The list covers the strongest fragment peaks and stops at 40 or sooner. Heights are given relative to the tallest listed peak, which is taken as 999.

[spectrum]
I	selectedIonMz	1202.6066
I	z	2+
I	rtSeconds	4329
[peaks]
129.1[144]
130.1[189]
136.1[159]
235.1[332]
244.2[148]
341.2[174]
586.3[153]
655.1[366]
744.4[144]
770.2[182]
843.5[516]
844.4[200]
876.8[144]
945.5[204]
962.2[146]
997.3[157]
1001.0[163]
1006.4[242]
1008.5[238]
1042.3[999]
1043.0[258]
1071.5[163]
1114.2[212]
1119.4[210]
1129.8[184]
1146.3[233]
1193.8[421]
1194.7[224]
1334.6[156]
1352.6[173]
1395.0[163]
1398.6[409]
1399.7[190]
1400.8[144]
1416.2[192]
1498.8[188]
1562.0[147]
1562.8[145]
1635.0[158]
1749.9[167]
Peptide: SYAPHVDHVVLDLDCRPLQNI, 90%
Modifications: none | Molecular formula: C106H166N30O32S | Theoretical neutral mass: 2403.2005 Da | From protein: tRNA wybutosine-synthesizing protein 2 homolog (trmt12.L, A0A1L8F6S2) | Protein's organism: Xenopus laevis
Explained peaks: imm. Y = 136.1, b6 = 655.1, b7 = 770.2, y7 = 843.5, y7 iso1 = 844.4, b9 = 1006.4, y18²⁺ = 1042.3, y9 = 1071.5, parent-H2O²⁺ = 1193.8, y12 = 1398.6, y12 iso1 = 1399.7, y15 = 1749.9

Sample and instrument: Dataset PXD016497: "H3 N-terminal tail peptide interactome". The sample was prepared from Xenopus laevis. Experimental condition: material: egg extract; extract: biotinylated H3.3 N-terminal tail peptide pull-down, streptavidin beads. Enzyme: trypsin. Run on Orbitrap Fusion, fragmented with HCD. Fragment tolerance: 0.5 m/z.